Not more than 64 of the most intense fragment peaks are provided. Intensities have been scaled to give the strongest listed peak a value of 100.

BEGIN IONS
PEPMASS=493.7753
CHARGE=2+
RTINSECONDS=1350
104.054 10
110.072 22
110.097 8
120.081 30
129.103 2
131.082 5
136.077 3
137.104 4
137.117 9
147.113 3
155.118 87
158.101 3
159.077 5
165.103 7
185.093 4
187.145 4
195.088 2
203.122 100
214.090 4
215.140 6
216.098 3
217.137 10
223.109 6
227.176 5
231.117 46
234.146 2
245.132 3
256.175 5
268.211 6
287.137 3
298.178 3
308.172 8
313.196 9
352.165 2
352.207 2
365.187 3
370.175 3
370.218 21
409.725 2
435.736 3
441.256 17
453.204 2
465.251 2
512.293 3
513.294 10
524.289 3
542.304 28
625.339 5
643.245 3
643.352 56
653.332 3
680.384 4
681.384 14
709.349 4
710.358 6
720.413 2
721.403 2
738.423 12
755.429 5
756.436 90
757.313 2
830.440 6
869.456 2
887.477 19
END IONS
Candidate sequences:
  VMLTTAGGTK[Label:13C(6)15N(2)]: almost certain
Modified residues: a heavy SILAC label on K10
Chemical formula: C35[13C]6H75N9[15N]2O14S
Theoretical neutral mass: 985.5358 Da
Explained intensity: 62%
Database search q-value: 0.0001
Neutral mass: 985.536 Da
Order not shown by the fragments: T9-K10
Ion assignments: 104.054 immonium M; 131.082 int. GT-CO; 137.117 y1-H2O; 159.077 int. GT; 187.145 int. LT-CO; 203.122 a2; 215.140 int. LT; 216.098 int. GGT; 217.137 int. ML-CO; 231.117 b2; 245.132 int. ML; 256.175 y2; 287.137 int. TAGG; 313.196 y3; 352.207 y4-H2O; 370.218 y4; 441.256 y5; 524.289 y6-H2O; 542.304 y6; 625.339 y7-H2O; 643.352 y7; 738.423 y8-H2O; 756.436 y8; 887.477 y9

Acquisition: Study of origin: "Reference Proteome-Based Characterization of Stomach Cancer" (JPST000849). The sample was sourced from Homo sapiens. Experimental condition: strain: MKN-74; material: cells; health: stomach cancer; fraction: fraction 7. Protein digestion was performed with trypsin. The peptide ions were fragmented by HCD; the mass spectrometer was Q Exactive.